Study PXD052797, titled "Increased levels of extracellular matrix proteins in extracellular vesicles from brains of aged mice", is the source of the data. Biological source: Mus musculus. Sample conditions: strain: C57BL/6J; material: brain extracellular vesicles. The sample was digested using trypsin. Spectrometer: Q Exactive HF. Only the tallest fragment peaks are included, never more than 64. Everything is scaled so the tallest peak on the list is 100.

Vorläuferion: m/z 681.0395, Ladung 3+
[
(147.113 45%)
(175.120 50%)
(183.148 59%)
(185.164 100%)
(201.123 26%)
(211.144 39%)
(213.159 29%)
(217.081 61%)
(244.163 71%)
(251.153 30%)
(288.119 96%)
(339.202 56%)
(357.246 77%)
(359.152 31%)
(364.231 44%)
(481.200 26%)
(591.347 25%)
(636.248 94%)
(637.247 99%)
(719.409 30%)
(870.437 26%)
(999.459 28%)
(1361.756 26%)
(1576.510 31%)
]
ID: ILHIDDYELPLQLSFPK
Probability: 90%
Monoisotopic mass: 2040.0932 Da | Precursor error: +1.7 ppm | Share of listed intensity explained: 29% | Bonds covered: 7 of 16 | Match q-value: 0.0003 | From protein: Inactive dipeptidyl peptidase 10 (Dpp10, Q6NXK7) | Location: 538-554
Peak assignments: 147.113: y1, 244.163: y2, 339.202: int PLQ, 364.231: b3, 481.200: int HIDD, 591.347: y5, 719.409: y6, 870.437: b7, 999.459: b8